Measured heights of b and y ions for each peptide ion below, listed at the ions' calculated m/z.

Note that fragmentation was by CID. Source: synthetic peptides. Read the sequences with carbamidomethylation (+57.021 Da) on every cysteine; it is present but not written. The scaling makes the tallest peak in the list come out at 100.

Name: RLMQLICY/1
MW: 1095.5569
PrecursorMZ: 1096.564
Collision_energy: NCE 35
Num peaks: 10
342.11 5 y2
401.23 17 b3
455.20 3 y3
529.29 28 b4
642.38 39 b5
696.34 12 y5
755.46 73 b6
827.38 2 y6
915.49 100 b7
940.46 5 y7

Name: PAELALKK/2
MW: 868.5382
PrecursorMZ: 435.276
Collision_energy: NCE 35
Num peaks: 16
147.11 25 y1
169.10 41 b2
275.21 12 y2
298.14 44 b3
351.23 4 y6^2
362.22 1 b7^2
386.75 8 y7^2
388.29 15 y3
411.22 26 b4
459.33 34 y4
482.26 35 b5
572.41 48 y5
595.34 47 b6
701.46 100 y6
723.44 29 b7
772.49 56 y7

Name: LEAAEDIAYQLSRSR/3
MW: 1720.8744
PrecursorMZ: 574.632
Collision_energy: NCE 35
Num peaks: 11
243.13 9 b2
314.17 2 b3
490.77 2 y8^2
547.31 3 y9^2
604.82 2 y10^2
669.34 8 y11^2
704.86 8 y12^2
730.87 1 b13^2
740.38 100 y13^2
742.36 1 b7
804.90 11 y14^2

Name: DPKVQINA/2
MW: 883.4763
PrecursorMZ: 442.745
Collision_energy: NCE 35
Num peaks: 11
204.10 19 y2
213.09 2 b2
317.18 10 y3
341.18 13 b3
385.23 22 y7^2
398.22 100 b7^2
544.31 3 y5
568.31 22 b5
672.40 3 y6
681.39 43 b6
795.44 3 b7